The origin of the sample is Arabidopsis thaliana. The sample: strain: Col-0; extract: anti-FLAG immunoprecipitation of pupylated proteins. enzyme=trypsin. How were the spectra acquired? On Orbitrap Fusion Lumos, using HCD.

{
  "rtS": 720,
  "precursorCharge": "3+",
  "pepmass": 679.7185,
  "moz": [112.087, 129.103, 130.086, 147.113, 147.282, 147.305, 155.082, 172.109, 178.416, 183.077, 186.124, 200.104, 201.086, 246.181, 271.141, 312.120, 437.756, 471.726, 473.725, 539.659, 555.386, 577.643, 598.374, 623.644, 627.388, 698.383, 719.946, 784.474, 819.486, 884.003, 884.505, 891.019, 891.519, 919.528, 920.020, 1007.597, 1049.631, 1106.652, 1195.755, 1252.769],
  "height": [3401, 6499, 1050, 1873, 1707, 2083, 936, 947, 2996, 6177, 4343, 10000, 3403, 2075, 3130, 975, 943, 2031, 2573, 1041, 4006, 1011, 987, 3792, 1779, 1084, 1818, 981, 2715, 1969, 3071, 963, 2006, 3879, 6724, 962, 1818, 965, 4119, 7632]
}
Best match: AQAEAE(cam)GKPAESKKPIVVK, 0.15; AQAEAEGK(cam)PAESKKPIVVK, 0.10
Same sequence; the site is what is uncertain.
Observed mass: 2036.134 Da
Identified fragments for the leading candidate: 129.10 = y1-18 | 130.09 = y1-17 | 147.11 = y1 | 172.11 = a2 | 183.08 = b2-17 | 200.10 = b2 | 246.18 = y2 | 271.14 = b3 | 555.39 = y5 | 598.37 = y11^2 | 819.49 = y15^2 | 884.00 = y16^2 | 884.51 = y16^2 iso1 | 919.53 = y17^2 | 1195.76 = y11